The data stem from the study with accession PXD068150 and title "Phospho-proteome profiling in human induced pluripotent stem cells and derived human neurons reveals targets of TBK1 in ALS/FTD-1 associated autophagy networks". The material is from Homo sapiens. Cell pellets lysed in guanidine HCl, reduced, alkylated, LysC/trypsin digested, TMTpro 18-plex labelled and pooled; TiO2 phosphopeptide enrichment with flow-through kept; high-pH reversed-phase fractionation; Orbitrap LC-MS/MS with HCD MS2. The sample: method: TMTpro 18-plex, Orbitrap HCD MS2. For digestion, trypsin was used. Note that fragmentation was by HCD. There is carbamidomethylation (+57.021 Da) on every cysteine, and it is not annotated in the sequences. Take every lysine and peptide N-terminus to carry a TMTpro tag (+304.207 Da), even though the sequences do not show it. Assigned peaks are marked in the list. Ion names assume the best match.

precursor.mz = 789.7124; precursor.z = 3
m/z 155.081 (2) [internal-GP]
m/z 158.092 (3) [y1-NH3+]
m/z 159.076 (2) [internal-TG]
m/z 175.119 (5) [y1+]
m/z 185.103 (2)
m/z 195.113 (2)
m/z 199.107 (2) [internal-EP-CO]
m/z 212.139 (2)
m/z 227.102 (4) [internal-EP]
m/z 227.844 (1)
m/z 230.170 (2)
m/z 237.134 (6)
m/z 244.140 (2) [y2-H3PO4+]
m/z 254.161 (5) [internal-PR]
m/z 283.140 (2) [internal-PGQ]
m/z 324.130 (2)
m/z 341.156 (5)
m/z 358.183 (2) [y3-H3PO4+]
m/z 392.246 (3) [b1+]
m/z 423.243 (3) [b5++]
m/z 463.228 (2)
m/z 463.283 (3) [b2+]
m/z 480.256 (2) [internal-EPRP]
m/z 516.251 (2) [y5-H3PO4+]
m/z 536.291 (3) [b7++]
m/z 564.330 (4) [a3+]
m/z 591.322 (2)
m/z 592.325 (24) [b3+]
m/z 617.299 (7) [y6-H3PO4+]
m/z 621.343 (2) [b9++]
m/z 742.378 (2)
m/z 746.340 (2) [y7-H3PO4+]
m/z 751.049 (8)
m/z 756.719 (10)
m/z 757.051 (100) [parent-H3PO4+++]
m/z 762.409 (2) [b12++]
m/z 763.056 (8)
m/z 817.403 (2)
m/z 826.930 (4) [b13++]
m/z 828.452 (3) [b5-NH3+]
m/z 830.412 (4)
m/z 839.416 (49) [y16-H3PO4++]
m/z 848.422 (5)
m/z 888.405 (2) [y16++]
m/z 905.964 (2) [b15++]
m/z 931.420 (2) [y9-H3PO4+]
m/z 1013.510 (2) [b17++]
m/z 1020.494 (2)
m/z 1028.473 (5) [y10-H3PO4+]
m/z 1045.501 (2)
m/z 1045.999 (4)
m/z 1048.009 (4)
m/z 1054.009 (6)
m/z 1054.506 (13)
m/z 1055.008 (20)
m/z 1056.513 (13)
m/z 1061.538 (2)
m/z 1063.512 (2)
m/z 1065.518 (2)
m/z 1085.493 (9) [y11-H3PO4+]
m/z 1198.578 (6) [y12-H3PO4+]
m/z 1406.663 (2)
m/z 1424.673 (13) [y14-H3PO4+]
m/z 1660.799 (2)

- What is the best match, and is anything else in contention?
  1) SAEPRPELGPGQETGTNS[Phospho]R (confidence 99%)

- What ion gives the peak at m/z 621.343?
  The signal at m/z 621.343 corresponds to b9++, namely the first 9 residues (SAEPRPELG), charge 2+.